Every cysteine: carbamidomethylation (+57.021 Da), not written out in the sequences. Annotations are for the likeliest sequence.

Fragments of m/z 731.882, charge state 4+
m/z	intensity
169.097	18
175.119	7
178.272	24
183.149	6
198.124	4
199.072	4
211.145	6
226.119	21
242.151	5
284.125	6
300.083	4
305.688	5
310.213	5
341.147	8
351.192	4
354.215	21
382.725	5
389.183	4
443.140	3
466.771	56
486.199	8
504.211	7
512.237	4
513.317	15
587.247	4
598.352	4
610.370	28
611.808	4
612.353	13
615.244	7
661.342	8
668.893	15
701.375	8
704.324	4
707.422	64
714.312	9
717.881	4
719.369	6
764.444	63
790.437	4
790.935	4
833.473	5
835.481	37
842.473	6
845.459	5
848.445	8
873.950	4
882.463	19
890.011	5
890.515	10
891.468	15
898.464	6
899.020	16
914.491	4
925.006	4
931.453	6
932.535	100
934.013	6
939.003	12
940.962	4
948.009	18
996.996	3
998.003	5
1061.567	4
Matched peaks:
169.097: int PA
175.119: y1
183.149: int PI-CO
198.124: b2-H3PO4
211.145: int PI
226.119: int PQ
242.151: int IQ
305.688: y5++
310.213: int VPI
354.215: y6++
382.725: y7++
466.771: y9++
513.317: y4
610.370: y5
611.808: b10++
612.353: b11-H3PO4++
661.342: b11++
668.893: b12-H3PO4++
707.422: y6
717.881: b12++
764.444: y7
790.437: b14-H3PO4++
790.935: b14-H3PO4++ isotope
835.481: y8
891.468: b16-H3PO4++
914.491: b8-H3PO4
931.453: b16-H2O++
932.535: y9
948.009: b17-H3PO4++
996.996: b17++
Call: KS[+79.9663]KS[+79.9663]PPKVPIVIQDDSLPAGPPPQIR
Probability: 99%
Modified residues: phosphorylation on S2 and phosphorylation on S4 | Formula: C125H212N34O42P2 | Calculated mass: 2923.4974 Da | Explained intensity: 71% | Bonds covered: 10 of 25 | Residues the ladder does not order: K1-I10, Q13-L17, P23-I25

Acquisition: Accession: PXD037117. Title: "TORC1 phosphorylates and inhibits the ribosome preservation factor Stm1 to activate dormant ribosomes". The study's record names Saccharomyces cerevisiae and Homo sapiens. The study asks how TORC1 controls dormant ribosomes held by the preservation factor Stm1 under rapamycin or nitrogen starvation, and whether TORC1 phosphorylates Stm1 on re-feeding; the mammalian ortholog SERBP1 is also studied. Sample conditions: extract: phosphopeptides (Fe(III)-IMAC enrichment). Tandem mass spectra were obtained on Orbitrap Fusion Lumos.